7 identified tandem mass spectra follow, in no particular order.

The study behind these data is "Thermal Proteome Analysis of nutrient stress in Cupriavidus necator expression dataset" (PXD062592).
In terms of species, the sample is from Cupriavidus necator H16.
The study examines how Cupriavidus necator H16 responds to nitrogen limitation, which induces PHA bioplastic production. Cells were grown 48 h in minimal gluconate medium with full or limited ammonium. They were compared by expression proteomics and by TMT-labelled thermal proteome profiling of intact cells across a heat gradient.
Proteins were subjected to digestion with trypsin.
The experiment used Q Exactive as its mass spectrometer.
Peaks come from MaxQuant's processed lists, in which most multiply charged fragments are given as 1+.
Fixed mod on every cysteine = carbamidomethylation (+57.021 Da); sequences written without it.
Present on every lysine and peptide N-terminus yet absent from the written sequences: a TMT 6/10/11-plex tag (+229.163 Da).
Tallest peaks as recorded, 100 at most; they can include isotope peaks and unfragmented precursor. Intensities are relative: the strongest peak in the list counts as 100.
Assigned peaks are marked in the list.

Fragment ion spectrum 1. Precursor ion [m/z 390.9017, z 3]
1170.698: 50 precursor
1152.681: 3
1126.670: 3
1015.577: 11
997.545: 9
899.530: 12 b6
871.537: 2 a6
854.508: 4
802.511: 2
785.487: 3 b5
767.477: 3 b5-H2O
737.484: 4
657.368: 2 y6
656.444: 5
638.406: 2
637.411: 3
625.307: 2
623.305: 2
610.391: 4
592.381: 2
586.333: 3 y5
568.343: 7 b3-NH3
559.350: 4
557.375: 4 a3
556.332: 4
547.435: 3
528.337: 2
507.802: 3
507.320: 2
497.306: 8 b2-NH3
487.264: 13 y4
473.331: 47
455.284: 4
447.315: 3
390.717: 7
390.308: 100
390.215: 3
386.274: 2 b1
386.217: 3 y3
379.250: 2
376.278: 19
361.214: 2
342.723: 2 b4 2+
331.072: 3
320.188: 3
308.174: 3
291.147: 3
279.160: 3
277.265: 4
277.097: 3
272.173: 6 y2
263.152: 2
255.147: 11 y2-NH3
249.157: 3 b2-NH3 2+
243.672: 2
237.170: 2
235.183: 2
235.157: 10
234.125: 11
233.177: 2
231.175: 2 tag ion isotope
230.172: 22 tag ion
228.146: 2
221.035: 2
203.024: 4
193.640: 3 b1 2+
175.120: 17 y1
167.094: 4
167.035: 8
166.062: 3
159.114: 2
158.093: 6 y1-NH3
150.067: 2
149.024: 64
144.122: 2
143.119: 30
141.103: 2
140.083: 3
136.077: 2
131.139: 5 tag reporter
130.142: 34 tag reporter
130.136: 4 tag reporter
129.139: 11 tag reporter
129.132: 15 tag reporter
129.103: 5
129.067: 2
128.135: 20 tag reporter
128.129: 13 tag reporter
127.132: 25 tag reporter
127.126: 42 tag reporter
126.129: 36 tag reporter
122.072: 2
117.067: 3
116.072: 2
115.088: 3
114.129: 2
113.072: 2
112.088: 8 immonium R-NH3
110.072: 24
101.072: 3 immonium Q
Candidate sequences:
- RQAVTNPR, 0.98
Mods: only the fixed ones
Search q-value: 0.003
From protein: Chaperone protein DnaK (dnaK, Q0K757)
Protein's organism: Cupriavidus necator

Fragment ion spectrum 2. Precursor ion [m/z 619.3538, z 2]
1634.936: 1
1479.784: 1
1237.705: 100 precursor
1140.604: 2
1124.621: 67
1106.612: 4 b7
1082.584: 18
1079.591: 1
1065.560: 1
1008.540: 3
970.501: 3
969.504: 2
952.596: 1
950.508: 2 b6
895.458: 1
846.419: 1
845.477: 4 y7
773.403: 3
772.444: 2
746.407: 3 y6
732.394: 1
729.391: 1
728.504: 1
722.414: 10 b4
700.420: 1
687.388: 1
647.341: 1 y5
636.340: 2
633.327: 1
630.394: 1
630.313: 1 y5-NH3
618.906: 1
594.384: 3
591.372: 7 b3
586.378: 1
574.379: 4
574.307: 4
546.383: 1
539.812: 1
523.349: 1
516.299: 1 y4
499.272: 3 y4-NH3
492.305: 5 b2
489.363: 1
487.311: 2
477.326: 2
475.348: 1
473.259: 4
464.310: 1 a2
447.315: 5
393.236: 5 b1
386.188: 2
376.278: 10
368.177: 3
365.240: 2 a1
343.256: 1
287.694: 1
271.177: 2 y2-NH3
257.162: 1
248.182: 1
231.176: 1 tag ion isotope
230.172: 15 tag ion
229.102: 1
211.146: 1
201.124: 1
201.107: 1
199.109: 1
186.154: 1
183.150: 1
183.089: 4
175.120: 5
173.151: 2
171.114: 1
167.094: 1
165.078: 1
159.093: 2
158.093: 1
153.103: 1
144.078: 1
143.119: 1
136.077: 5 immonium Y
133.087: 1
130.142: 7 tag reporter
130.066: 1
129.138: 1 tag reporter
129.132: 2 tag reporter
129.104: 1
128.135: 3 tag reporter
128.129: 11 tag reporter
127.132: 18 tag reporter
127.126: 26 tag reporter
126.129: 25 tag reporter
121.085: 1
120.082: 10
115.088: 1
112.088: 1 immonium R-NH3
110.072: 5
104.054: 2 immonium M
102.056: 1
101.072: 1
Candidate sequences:
- YVVMPMRI, 0.95
Mods: only the fixed ones
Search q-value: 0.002
From protein: Beta sliding clamp (dnaN, Q0KFR7)
Protein's organism: Cupriavidus necator

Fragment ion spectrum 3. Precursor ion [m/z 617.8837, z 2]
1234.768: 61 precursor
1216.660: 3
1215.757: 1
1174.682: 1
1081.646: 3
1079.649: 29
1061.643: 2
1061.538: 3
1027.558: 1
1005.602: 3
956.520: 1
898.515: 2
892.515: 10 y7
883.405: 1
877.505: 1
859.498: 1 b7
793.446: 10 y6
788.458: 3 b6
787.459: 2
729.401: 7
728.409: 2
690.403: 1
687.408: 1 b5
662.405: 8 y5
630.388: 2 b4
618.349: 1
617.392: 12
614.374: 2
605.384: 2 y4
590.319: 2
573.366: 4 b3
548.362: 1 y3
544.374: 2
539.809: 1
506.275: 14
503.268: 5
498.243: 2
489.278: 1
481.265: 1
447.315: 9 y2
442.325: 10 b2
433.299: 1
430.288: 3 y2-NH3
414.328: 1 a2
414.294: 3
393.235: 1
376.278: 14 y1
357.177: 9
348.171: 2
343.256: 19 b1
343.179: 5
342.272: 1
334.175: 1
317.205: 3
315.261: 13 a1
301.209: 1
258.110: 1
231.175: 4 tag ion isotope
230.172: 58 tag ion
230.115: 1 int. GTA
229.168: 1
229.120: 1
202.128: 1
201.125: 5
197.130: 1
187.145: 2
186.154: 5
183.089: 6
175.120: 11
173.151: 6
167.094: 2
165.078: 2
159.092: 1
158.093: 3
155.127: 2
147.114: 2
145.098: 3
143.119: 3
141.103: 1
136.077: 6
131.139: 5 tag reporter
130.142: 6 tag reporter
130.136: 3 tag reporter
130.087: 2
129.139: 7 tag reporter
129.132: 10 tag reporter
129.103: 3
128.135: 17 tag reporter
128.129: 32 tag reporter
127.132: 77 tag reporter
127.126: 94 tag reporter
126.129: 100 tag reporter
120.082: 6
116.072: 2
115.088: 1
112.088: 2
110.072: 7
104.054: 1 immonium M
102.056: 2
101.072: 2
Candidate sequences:
- IVMGGTAK, 0.95
Mods: only the fixed ones
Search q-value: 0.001
From protein: DUF4115 domain-containing protein (H16_A2365, Q0K961)
Protein's organism: Cupriavidus necator

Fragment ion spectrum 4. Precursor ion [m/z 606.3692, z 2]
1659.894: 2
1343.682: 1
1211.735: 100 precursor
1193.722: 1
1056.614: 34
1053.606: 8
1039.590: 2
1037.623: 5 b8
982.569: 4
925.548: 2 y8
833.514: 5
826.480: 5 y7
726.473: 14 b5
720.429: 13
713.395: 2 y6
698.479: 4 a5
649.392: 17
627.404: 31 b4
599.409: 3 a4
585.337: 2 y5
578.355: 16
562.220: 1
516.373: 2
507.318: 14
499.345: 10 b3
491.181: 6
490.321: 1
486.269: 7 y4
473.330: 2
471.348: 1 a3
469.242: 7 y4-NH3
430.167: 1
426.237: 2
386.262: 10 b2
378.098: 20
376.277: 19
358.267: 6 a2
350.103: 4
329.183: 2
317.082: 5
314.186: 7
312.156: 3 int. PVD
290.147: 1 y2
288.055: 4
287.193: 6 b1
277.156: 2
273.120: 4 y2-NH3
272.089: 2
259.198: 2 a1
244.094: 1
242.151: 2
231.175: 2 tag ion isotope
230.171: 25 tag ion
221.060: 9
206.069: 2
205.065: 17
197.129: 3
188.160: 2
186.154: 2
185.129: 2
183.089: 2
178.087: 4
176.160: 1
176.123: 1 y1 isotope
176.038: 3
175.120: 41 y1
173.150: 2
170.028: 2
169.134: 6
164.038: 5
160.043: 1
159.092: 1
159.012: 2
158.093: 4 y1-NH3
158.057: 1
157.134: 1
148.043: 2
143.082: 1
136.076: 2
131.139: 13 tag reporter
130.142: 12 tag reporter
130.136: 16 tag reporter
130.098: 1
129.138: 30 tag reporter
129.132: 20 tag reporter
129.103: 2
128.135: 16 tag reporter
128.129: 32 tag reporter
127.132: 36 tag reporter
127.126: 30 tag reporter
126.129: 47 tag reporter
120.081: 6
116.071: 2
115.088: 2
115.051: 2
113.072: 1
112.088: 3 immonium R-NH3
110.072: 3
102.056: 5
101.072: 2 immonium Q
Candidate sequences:
- GVLQVPVDR, 0.98
Mods: only the fixed ones
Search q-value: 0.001
From protein: Aerobic-type carbon monoxide dehydrogenase homolog, large subunit (coxL2, Q0KDS2)
Protein's organism: Cupriavidus necator

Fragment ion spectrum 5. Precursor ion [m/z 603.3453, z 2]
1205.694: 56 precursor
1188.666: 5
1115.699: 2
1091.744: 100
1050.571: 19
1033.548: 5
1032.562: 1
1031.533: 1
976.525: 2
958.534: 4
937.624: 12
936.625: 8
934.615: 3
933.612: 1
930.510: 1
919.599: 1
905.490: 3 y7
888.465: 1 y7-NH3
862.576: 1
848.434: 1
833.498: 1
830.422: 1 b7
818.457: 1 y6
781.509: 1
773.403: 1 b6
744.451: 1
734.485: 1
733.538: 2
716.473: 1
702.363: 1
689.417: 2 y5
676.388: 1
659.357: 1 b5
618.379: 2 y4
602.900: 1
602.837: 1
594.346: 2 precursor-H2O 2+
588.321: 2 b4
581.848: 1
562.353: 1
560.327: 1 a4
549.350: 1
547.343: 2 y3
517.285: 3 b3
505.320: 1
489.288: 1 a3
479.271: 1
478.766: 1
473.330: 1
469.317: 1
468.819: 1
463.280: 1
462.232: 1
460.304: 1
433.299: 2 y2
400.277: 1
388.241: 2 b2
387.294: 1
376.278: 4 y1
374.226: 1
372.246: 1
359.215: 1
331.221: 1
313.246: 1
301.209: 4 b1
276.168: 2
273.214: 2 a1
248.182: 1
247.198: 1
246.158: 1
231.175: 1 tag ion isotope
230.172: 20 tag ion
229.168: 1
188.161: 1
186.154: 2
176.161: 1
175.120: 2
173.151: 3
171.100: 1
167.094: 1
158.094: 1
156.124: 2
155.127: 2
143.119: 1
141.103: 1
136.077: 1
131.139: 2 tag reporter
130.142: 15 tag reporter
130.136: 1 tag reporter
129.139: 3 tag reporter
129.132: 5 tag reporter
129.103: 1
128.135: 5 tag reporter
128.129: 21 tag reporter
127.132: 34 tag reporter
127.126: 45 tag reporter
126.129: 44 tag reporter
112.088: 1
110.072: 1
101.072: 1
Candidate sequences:
- ASEAANGK, 0.90
Mods: only the fixed ones
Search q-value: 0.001
From protein: LexA repressor (lexA, Q0K9E3)
Protein's organism: Cupriavidus necator

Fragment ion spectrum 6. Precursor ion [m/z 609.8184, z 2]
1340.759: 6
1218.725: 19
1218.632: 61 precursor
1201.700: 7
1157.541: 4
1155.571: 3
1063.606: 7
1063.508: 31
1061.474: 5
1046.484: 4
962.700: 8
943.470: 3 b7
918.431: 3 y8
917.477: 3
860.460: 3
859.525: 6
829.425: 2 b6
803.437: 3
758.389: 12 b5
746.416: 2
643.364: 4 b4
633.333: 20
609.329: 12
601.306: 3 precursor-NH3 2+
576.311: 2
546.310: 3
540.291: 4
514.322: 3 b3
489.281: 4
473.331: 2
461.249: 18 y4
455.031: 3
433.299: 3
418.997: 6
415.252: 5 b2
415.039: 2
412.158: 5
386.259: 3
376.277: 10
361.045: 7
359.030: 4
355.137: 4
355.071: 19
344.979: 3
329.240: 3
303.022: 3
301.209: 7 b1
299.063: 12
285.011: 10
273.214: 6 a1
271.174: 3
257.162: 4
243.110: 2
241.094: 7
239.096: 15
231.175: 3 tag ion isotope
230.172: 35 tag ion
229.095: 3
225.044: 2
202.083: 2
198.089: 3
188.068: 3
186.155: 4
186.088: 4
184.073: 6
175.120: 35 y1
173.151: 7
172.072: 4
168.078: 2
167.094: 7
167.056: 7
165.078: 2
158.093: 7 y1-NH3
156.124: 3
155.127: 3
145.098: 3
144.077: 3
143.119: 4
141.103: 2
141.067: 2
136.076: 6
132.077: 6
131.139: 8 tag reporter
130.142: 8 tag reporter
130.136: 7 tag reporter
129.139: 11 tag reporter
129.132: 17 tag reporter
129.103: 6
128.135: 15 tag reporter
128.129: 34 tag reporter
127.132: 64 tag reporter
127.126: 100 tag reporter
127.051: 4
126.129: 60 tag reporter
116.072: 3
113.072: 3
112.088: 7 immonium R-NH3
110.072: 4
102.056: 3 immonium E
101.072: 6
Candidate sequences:
- ANVEDANTR, 0.95
Mods: only the fixed ones
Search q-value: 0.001
From protein: General secretion pathway protein F (gspF, Q0K5W7)
Protein's organism: Cupriavidus necator

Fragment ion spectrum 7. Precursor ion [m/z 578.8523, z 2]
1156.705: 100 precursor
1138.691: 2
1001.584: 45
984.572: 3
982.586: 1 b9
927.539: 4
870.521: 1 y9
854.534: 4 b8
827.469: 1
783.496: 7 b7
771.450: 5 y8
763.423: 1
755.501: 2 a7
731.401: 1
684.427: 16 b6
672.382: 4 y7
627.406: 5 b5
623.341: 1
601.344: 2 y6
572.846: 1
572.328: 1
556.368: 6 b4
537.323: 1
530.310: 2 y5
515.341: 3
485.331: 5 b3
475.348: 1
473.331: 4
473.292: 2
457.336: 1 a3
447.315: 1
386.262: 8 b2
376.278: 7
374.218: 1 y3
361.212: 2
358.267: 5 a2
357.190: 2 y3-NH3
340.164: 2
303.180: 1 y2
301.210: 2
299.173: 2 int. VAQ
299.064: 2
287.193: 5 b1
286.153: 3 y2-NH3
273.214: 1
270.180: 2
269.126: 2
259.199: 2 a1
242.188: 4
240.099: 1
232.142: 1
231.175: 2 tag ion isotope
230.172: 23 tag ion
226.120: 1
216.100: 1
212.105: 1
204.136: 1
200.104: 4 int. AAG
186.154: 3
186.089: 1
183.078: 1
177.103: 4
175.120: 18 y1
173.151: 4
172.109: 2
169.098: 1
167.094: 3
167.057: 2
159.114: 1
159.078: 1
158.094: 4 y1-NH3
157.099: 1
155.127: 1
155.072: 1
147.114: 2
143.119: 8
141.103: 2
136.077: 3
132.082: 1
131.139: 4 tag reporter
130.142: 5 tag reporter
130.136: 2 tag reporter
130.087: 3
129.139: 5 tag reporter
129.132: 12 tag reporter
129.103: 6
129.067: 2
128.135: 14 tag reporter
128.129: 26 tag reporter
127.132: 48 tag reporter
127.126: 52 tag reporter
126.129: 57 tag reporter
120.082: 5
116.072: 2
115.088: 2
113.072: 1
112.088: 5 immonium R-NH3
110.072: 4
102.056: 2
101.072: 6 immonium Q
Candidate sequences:
- GVVAAGVAQR, 0.99
Mods: only the fixed ones
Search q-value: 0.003